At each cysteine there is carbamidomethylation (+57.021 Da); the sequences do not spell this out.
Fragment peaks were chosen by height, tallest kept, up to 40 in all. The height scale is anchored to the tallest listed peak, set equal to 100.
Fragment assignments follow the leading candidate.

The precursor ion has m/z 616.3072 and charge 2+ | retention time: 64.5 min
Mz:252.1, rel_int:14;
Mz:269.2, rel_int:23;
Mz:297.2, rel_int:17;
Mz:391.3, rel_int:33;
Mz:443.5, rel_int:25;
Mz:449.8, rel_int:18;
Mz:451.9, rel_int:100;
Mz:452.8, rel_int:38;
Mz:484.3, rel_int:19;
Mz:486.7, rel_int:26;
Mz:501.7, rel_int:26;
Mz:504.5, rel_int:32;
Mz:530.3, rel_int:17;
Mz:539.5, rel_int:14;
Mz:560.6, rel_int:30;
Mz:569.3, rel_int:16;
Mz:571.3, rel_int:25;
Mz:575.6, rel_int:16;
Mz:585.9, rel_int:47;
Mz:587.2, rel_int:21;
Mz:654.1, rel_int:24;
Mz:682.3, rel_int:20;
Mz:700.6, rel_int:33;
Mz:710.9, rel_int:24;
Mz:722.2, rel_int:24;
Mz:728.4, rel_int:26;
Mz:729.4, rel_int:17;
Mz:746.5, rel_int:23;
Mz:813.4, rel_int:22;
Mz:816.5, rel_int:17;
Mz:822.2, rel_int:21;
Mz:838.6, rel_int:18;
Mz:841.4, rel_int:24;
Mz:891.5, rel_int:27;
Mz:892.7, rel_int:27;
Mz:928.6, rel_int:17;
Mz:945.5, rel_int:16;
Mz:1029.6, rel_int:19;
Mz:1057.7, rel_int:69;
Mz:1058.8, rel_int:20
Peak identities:
391.3 → y3
451.9 → y7²⁺
504.5 → y4
728.4 → b5
746.5 → y6
841.4 → b6
928.6 → b7
1057.7 → b8
1058.8 → b8 M+1
Candidate sequences:
1) (+27.99)-WDRELISER: highly likely
Monoisotopic mass: 1230.5993 Da; Matched intensity: 33%; Source protein: Hemopexin (HPX, P02790); Location: 81-89

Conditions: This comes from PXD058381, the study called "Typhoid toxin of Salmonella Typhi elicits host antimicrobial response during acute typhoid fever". In terms of species, the sample is from Homo sapiens. Sample details: material: blood plasma, immunodepleted of 14 abundant proteins. Proteins were proteolysed with trypsin. Setup: LTQ Orbitrap Elite, CID. Fragment tolerance: 0.5 m/z.